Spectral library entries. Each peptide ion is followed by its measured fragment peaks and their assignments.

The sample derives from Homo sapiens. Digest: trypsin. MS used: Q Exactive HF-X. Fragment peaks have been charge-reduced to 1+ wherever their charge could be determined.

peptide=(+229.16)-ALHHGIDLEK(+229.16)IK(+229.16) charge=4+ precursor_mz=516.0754
110.072 1.00 <H immonium>
175.120 0.05
195.088 0.11 <int. HG>
199.181 0.05
214.512 0.04
223.083 0.03
230.171 0.47 <tag ion>
273.213 0.07 <a1>
301.208 0.31 <b1>
376.277 0.19 <y1>
386.298 0.10 <a2>
414.293 0.50 <b2>
423.200 0.03 <int. HGID>
489.362 0.07 <y2>
523.357 0.25 <a3>
536.309 0.04
551.352 0.46 <b3>
660.416 0.10 <a4>
688.411 0.09 <b4>
692.306 0.04
745.433 0.21 <b5>
805.390 0.05
830.523 0.04
846.621 0.06 <y3>
874.562 0.06
876.574 0.07
931.625 0.06
973.546 0.08 <b7>
975.668 0.11 <y4>
1031.692 0.56
1048.660 0.04
1088.748 0.23 <y5>
1160.740 0.04
1203.775 0.21 <y6>
1216.756 0.09
1219.764 0.06
1316.861 0.12 <y7>
1373.882 0.42 <y8>
1510.938 0.09 <y9>
1907.160 0.04
ID confidence: almost certain, 99%

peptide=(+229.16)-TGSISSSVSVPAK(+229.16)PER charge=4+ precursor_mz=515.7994
110.072 0.25
141.103 0.06
159.113 0.19
175.119 0.31 <y1>
187.108 0.06
187.145 0.06
230.171 0.49 <tag ion>
262.152 0.76
376.277 0.06
377.179 0.10
386.261 0.07
401.215 0.07 <y3>
436.197 0.08
447.278 0.09 <a3>
457.262 0.09 <b3-H2O>
473.293 0.50
475.273 0.47 <b3>
487.309 0.08
506.222 0.12
526.357 0.09 <int. PAK(+229.16)>
558.382 0.09
560.296 0.09
560.362 0.11 <a4>
572.325 0.13
586.378 0.35
588.357 0.22 <b4>
636.321 0.20
637.324 0.37
673.381 0.12
675.389 0.18 <b5>
831.444 0.09 <b7-H2O>
848.413 0.14
909.538 0.08 <y6-NH3>
926.565 1.00 <y6>
1025.632 0.10 <y7>
1112.666 0.41 <y8>
1211.734 0.10 <y9>
1389.848 0.06
1546.981 0.24
1795.137 0.07
ID confidence: almost certain, 99%